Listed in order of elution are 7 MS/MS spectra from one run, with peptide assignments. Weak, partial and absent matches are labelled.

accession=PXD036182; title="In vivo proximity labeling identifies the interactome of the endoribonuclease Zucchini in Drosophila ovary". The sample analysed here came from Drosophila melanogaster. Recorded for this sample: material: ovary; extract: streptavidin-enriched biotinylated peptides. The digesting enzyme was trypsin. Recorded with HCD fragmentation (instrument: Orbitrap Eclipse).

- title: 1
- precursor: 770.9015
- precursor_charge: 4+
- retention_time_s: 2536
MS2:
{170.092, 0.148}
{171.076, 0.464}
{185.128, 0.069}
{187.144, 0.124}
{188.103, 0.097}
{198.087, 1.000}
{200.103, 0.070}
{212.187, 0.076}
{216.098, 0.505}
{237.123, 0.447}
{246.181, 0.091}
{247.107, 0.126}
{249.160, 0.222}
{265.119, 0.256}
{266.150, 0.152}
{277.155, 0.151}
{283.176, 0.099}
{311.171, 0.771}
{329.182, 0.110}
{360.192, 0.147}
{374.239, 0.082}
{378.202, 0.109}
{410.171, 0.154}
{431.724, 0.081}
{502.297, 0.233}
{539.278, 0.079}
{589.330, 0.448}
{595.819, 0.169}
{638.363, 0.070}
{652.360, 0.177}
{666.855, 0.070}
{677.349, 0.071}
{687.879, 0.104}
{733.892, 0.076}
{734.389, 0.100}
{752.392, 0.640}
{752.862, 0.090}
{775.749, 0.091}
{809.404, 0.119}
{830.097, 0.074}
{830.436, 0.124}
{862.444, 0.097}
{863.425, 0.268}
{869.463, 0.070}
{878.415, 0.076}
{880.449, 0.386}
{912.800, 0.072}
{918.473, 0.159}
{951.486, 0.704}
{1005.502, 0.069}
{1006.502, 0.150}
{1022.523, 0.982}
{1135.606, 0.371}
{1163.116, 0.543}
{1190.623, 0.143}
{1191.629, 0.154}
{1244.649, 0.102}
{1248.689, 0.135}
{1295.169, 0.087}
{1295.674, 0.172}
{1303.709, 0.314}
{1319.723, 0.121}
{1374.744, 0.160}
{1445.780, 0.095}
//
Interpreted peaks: 246.181 y(2) +VK, 374.239 y(3) +Q, 502.297 y(5) +GA, 589.330 y(6) +S, 752.392 y(7) +Y, 880.449 y(8) +Q, 951.486 y(9) +A, 1022.523 y(10) +A, 1135.606 y(11) +I, 1248.689 y(12) +L, 1319.723 y(13) +A, 1163.116 y(21)++, 775.749 y(21)+++, 1244.649 y(22)++ +Y, 830.097 y(22)+++, 1295.169 y(23)++ +T, 216.098 b(2) +(+57.02)-GT, 329.182 b(3) +L, 734.389 b(19)+++, 862.444 y(8)-H2O, 863.425 y(8)-NH3, 431.724 y(8)-H2O++, 1005.502 y(10)-NH3, 198.087 b(2)-H2O, 311.171 b(3)-H2O, 188.103 a(2), 185.128 internal AL, 200.103 internal AQ, 237.123 internal YT-CO, 247.107 internal YT-H2O, 249.160 internal LY-CO, 265.119 internal YT, 277.155 internal LY, 360.192 internal TLY-H2O, 378.202 internal TLY, 830.436 y(22)+++ M+1, 1295.674 y(23)++ M+1
Match: (+57.02)-GTLYTYPENFRAYKALIAAQYSGAQVK, leaning
Measured neutral mass: 3079.577 Da

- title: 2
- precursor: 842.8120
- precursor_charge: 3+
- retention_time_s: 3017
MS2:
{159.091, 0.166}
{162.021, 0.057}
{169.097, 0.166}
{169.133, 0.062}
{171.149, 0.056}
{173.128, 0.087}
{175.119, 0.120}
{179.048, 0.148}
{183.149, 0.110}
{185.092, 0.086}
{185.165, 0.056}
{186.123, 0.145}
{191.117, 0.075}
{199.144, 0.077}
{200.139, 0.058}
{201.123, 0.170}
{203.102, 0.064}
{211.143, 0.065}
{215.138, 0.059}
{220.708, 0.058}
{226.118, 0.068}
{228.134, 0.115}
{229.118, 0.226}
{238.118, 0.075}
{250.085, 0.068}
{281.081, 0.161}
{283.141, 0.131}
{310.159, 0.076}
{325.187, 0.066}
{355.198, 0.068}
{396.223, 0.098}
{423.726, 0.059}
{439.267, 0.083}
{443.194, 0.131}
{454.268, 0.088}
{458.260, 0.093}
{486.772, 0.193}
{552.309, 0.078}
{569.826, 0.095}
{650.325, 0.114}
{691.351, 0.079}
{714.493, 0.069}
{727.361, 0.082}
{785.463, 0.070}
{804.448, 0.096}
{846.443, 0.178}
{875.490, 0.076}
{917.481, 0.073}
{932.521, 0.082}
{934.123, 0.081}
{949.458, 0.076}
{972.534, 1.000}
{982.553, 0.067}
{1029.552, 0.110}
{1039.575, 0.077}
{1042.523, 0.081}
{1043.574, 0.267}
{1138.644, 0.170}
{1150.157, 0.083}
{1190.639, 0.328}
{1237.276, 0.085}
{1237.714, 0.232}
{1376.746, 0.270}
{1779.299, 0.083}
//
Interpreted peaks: 804.448 y(7), 972.534 y(9) +PA, 486.772 y(9)++, 1043.574 y(10) +A, 1190.639 y(11) +F, 229.118 b(2) +VE, 1039.575 b(10), 1138.644 b(11) +V, 569.826 b(11)++, 1237.714 b(12) +V, 458.260 y(4)-H2O, 201.123 a(2), 283.141 internal PAN, 355.198 internal PGTV, 396.223 internal PANI, 454.268 internal PGTVV
Match: VETGVLK(+57.02)PGTVVVFAPANITTEVK, doubtful
Measured neutral mass: 2525.414 Da

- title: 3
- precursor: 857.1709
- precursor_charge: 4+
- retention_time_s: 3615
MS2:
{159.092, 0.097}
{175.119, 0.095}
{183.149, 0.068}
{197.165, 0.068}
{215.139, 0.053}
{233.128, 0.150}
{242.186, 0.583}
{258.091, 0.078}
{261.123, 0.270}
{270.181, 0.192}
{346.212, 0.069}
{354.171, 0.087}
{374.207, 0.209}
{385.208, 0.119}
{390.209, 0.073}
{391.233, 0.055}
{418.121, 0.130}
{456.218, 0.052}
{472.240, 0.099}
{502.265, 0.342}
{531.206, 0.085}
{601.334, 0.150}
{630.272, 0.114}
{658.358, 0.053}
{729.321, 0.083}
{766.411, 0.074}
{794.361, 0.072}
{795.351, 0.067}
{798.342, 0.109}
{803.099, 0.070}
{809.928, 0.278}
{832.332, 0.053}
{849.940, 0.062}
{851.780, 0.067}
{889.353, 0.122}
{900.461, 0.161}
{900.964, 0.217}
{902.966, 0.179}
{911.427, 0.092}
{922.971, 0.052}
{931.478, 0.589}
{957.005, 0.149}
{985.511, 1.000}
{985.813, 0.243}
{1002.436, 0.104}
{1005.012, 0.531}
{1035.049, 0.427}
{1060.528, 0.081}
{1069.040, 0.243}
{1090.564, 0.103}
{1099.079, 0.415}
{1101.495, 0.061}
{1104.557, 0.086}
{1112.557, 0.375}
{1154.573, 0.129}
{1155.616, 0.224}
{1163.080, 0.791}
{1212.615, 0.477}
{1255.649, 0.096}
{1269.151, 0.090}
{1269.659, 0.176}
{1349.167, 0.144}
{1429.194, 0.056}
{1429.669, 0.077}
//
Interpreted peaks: 175.119 y(1) +R, 766.411 y(13)++, 809.928 y(14)++ +S, 902.966 y(15)++ +W, 931.478 y(16)++ +G, 1005.012 y(17)++ +F, 1069.040 y(18)++ +Q, 1112.557 y(19)++ +S, 1163.080 y(20)++ +T, 1212.615 y(21)++ +V, 1269.151 y(22)++ +I, 1349.167 y(23)++ +C(+57.02), 1429.194 y(24)++ +C(+57.02), 270.181 b(2) +(+57.02)-LV, 385.208 b(3) +D, 472.240 b(4) +S, 729.321 b(6) +PC(+57.02), 889.353 b(7) +C(+57.02), 1002.436 b(8) +I, 1101.495 b(9) +V, 922.971 y(16)-NH3++, 1060.528 y(18)-NH3++, 1154.573 y(20)-NH3++, 242.186 a(2), 258.091 internal PC(+57.02), 418.121 internal PC(+57.02)C(+57.02), 531.206 internal PC(+57.02)C(+57.02)I, 630.272 internal PC(+57.02)C(+57.02)IV, 159.092 immonium W, 1269.659 y(22)++ M+1
Match: (+57.02)-LVDSPC(+57.02)C(+57.02)IVTSQFGWSANMERIMKAQALR, leaning
Measured neutral mass: 3424.654 Da

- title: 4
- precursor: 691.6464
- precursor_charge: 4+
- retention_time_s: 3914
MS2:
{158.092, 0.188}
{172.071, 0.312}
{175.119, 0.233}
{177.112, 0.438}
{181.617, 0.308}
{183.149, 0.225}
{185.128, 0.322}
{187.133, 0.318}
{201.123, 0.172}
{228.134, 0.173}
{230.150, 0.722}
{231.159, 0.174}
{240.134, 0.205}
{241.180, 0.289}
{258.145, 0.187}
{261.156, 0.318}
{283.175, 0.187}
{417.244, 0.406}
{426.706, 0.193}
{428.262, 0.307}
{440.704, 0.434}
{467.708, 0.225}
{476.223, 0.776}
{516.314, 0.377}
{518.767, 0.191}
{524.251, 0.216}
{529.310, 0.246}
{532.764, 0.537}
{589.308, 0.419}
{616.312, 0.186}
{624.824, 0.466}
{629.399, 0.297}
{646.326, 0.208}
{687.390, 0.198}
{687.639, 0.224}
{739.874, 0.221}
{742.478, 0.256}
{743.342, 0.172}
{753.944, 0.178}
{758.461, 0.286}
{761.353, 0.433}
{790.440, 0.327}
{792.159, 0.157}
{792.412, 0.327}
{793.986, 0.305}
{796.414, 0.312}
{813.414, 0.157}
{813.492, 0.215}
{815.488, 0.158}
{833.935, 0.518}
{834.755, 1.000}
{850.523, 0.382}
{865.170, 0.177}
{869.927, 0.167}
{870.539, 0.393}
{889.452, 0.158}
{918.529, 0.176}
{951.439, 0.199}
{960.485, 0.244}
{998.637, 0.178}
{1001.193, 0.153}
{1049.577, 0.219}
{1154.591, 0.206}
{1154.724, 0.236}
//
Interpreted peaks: 261.156 y(2) +NK, 417.244 y(4) +GV, 516.314 y(5) +V, 629.399 y(6) +I, 742.478 y(7) +L, 870.539 y(8) +Q, 998.637 y(9) +K, 1154.724 y(11) +GV, 758.461 y(14)++ +FTL, 793.986 y(15)++ +A, 850.523 y(16)++ +L, 172.071 b(1) +(+57.02)-N, 743.342 b(6), 440.704 b(7)++ +H, 951.439 b(8) +A, 476.223 b(8)++, 532.764 b(9)++ +L, 589.308 b(10)++ +L, 624.824 b(11)++ +A, 833.935 b(15)++, 467.708 b(8)-NH3++, 524.251 b(9)-NH3++, 616.312 b(11)-NH3++, 739.874 b(13)-H2O++, 796.414 b(14)-H2O++, 687.390 precursor-NH3++++, 185.128 internal AL, 687.639 precursor-NH3++++ M+1
Match: (+57.02)-NGQTREHALLAFTLGVKQLIVGVNK, doubtful; else NGQTREH(+57.02)ALLAFTLGVKQLIVGVNK, doubtful; else NGQTRE(+57.02)HALLAFTLGVKQLIVGVNK, doubtful
Measured neutral mass: 2762.556 Da

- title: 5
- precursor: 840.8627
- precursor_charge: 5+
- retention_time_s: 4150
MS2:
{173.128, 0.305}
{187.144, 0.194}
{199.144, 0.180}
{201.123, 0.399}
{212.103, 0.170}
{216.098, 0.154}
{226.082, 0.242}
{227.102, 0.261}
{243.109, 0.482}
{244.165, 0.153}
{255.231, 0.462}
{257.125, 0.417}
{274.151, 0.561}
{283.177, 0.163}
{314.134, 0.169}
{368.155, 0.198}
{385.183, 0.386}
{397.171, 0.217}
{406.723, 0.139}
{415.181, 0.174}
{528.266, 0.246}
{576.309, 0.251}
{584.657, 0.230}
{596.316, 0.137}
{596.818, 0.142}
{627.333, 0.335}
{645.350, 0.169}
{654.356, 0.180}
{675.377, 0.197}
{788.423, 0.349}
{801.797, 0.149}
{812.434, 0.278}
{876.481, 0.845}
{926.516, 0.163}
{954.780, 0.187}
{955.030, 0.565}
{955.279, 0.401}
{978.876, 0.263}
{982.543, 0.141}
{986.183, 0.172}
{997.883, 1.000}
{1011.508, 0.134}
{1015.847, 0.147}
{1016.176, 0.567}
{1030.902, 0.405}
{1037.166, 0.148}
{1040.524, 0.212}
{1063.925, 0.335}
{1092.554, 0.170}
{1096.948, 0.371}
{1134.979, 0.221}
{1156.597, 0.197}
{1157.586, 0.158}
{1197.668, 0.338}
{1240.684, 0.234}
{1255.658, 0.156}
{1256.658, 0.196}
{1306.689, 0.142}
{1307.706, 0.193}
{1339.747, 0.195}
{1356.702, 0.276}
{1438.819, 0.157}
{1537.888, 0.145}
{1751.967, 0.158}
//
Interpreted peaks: 576.309 y(5), 675.377 y(6) +V, 812.434 y(7) +H, 406.723 y(7)++, 1156.597 y(10) +C(+57.02)AL, 1255.658 y(11) +V, 1356.702 y(12) +T, 1751.967 y(15) +PK(+57.02)L, 876.481 y(15)++, 584.657 y(15)+++, 801.797 y(21)+++, 978.876 y(26)+++, 997.883 y(27)+++ +G, 1030.902 y(28)+++ +V, 1063.925 y(29)+++ +V, 1096.948 y(30)+++ +V, 257.125 b(3) +AAN, 385.183 b(4) +Q, 1011.508 b(10), 982.543 b(28)+++, 368.155 b(4)-NH3, 1092.554 b(11)-H2O, 314.134 internal PES, 415.181 internal PEST, 528.266 internal PESTI, 627.333 internal PESTIV, 1256.658 y(11) M+1
Match: AANQPESTIVVVGTVTDDARLLVVPK(+57.02)LTVC(+57.02)ALHVTQTAR, tentative
Measured neutral mass: 4199.277 Da

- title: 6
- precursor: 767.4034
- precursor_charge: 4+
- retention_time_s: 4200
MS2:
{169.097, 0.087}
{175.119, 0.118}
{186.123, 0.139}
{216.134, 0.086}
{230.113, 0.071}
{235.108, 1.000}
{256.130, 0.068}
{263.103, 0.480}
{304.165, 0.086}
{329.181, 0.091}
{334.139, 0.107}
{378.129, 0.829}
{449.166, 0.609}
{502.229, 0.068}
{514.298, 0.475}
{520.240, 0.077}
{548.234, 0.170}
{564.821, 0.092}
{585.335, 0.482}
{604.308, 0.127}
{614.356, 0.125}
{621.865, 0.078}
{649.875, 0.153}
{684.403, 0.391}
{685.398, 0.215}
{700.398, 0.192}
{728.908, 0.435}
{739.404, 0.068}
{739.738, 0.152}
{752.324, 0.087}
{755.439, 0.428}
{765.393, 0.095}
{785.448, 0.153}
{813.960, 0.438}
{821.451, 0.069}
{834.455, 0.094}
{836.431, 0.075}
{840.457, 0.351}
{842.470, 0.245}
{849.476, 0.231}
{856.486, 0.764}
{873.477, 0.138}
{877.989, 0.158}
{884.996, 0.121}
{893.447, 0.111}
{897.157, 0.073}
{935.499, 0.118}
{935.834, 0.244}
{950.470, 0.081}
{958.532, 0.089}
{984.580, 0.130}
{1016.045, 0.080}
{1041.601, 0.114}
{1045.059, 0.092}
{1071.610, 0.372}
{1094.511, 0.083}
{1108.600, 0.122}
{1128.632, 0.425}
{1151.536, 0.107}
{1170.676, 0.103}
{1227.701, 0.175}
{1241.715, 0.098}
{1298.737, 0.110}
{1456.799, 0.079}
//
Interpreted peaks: 175.119 y(1) +R, 514.298 y(4) +PIE, 585.335 y(5) +A, 684.403 y(6) +V, 755.439 y(7) +A, 856.486 y(8) +T, 1041.601 y(9) +K(+57.02), 1128.632 y(10) +S, 564.821 y(10)++, 1227.701 y(11) +V, 614.356 y(11)++, 1298.737 y(12) +A, 649.875 y(12)++, 685.398 y(13)++ +A, 1456.799 y(14) +S, 728.908 y(14)++, 785.448 y(15)++ +I, 813.960 y(16)++ +G, 842.470 y(17)++ +G, 877.989 y(18)++ +A, 1108.600 y(22)++, 739.404 y(22)+++, 821.451 y(24)+++ +FV, 840.457 y(25)+++ +G, 873.477 y(26)+++ +V, 897.157 y(27)+++ +A, 935.499 y(28)+++ +D, 263.103 b(2) +DF, 378.129 b(3) +D, 449.166 b(4) +A, 548.234 b(5) +V, 752.324 b(7) +GF, 1094.511 b(10) +VKD, 235.108 a(2), 520.240 a(5), 169.097 internal AP, 230.113 internal SAA, 304.165 internal VGF, 329.181 internal GISA, 334.139 internal FDA, 739.738 y(22)+++ M+1, 935.834 y(28)+++ M+1
Match: DFDAVGFVKDFAAGGISAAVSK(+57.02)TAVAPIER, leaning
Measured neutral mass: 3065.584 Da

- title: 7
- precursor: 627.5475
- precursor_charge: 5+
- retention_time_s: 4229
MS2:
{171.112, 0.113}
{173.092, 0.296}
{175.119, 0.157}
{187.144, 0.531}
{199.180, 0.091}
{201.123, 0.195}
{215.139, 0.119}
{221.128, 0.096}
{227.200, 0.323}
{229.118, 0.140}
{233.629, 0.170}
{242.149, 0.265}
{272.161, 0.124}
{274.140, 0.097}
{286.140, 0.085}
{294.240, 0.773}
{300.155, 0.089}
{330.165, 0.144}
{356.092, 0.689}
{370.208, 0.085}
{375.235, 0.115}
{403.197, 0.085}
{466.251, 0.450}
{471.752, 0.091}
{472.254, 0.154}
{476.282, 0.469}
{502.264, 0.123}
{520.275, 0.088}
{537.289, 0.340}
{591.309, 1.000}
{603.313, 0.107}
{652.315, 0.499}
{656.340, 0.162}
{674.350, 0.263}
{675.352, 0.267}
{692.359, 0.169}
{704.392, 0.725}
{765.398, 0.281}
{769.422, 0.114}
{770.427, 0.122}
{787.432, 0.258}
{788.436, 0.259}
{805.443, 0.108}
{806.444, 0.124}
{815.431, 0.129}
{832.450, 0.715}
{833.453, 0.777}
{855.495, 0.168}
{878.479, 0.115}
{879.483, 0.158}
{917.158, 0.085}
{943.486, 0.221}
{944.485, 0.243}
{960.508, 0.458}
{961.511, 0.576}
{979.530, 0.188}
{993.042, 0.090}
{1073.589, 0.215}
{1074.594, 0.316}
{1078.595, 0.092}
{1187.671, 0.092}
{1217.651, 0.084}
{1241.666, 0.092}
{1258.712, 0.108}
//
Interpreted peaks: 175.119 y(1) +R, 466.251 y(4) +PGH, 233.629 y(4)++, 537.289 y(5) +A, 652.315 y(6) +D, 765.398 y(7) +I, 878.479 y(8) +I, 979.530 y(9) +T, 1078.595 y(10) +V, 1241.666 y(11) +Y, 917.158 y(23)+++, 171.112 b(2) +GI, 272.161 b(3) +T, 1258.712 b(11), 961.511 y(9)-H2O, 300.155 internal DIA, 330.165 internal TID
Match: GITIDIALWKFETAK(+42.05)YYVTIIDAPGHR, tentative; else GITIDIALWK(+42.05)FETAKYYVTIIDAPGHR, doubtful
Measured neutral mass: 3132.701 Da